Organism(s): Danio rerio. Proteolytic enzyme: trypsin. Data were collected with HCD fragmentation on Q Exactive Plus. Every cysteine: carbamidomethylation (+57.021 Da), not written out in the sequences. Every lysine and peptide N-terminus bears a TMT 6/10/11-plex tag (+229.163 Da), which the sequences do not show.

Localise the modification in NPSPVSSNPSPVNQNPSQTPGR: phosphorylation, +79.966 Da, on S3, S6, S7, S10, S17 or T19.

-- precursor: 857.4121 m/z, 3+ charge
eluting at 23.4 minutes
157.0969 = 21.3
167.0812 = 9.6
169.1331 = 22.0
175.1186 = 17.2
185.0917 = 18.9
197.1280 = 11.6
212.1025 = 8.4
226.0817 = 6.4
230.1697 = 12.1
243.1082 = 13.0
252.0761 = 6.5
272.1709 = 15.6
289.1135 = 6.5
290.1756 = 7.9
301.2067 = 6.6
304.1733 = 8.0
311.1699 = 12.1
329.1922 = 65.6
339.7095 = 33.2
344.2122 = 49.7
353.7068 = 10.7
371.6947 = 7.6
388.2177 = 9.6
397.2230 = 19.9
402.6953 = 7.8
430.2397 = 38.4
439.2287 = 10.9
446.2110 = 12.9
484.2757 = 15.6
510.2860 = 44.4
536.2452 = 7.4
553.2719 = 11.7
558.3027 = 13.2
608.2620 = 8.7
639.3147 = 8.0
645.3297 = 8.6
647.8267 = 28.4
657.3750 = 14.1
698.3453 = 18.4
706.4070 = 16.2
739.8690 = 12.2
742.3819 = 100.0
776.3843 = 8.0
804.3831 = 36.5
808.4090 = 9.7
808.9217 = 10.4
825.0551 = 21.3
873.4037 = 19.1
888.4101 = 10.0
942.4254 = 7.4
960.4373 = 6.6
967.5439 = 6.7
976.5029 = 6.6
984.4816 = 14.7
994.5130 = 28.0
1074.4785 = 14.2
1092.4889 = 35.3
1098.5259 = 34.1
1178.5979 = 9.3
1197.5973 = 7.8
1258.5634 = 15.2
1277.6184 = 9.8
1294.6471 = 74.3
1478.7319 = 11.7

A modification at S3 accounts for b3 at 608.2620 and b5 at 804.3831, whereas one at S6 does not. What is seen for b3 at 608.2620 and b5 at 804.3831 fits S3 and does not fit S7. Modification at S3 explains y14(2+) at 739.8690, b5 at 804.3831 and b8 at 1092.4889; modification at S10 does not. Site = S3; peptide = NPS(+79.97)PVSSNPSPVNQNPSQTPGR.

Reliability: confident
Fragment annotation: {"internal-PS-CO": 157.0969, "internal-PS-H2O": 167.0812, "internal-PV-CO": 169.1331, "y1": 175.1186, "internal-PS": 185.0917, "internal-PV": 197.1280, "internal-NP": 212.1025, "whole tag": 230.1697, "internal-NQ": 243.1082, "internal-SSN": 289.1135, "internal-PVN": 311.1699, "y3": 329.1922, "b1": 344.2122, "y7(2+)": 371.6947, "y4": 430.2397, "internal-PVNQ": 439.2287, "b3-H3PO4": 510.2860, "internal-PVNQN": 553.2719, "y5": 558.3027, "b3": 608.2620, "y12-NH3(2+)": 639.3147, "y6": 645.3297, "y12(2+)": 647.8267, "b5-H3PO4": 706.4070, "y14(2+)": 739.8690, "y7": 742.3819, "a5": 776.3843, "b5": 804.3831, "b6-H2O": 873.4037, "b7-H2O": 960.4373, "y9": 984.4816, "b8-H3PO4": 994.5130, "b8-H2O": 1074.4785, "b8": 1092.4889, "y10": 1098.5259, "b10-H3PO4": 1178.5979, "y11": 1197.5973, "b10-H2O": 1258.5634, "y12-NH3": 1277.6184, "y12": 1294.6471, "y14": 1478.7319}